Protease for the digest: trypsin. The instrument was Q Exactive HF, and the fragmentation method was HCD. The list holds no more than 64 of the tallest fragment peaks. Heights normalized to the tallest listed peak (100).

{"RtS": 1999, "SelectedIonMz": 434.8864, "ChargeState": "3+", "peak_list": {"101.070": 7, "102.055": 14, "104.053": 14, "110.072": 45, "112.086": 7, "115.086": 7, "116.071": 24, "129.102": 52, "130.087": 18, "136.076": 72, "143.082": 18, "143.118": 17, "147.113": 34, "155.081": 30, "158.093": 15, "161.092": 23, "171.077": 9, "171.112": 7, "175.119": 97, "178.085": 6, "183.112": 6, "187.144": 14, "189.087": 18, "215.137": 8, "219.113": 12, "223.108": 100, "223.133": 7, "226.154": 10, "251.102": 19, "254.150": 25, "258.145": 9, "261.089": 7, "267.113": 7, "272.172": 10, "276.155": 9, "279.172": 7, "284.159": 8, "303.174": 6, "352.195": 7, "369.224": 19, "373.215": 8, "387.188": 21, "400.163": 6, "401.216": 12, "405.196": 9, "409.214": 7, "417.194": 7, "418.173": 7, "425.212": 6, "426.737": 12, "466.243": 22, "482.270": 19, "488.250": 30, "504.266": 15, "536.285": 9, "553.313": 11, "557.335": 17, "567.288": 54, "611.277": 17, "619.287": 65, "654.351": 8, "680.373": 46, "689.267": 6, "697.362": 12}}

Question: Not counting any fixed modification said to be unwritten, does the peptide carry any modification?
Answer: None.

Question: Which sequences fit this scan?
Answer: {"TLHGQETYTPR": 0.99}

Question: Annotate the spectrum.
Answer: 175.119 = y1, 136.076 = immonium Y, 110.072 = immonium H, 158.093 = y1-NH3, 102.055 = immonium E, 187.144 = a2, 272.172 = y2, 536.285 = y4, 373.215 = y3, 215.137 = b2, 112.086 = immonium R-NH3, 409.214 = b4, 352.195 = b3, 101.070 = immonium Q

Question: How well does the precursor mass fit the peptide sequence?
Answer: Calculated m/z: 434.8861; error: +0.7 ppm.

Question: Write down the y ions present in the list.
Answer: y1, y2, y3 and y4.